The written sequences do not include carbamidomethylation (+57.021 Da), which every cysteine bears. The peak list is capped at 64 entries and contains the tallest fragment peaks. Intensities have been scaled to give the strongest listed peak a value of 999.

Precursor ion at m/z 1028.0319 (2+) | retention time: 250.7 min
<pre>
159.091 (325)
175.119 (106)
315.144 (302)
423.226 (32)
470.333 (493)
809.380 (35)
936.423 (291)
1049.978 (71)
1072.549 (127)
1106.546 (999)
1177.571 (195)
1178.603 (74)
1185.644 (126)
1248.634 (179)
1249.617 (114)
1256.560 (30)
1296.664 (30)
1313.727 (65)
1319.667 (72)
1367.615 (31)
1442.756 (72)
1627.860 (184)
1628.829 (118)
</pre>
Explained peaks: imm. W at 159.091 | b(3) at 315.144 | y(4) at 470.333 | y(10) at 1185.644 | y(11)-NH3 at 1296.664 | y(11) at 1313.727 | b(12)-H2O at 1367.615 | y(12) at 1442.756 | y(14) at 1627.860
ID: AGWINAEQLECLAQ(deam)PLLK
Probability: 80%
Not ruled out: none of these (20%)
Measured neutral mass: 2054.049 Da

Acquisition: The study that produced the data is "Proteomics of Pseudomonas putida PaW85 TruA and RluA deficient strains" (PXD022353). Taxon: Pseudomonas putida KT2440. The sample: strain: PaW85 (KT2440 isogenic); material: whole cells; genotype: truA deletion; medium: M9 glucose + casamino acids; time: mid-log phase. Peptides were generated by digestion with trypsin. The mass spectrometer was LTQ Orbitrap XL.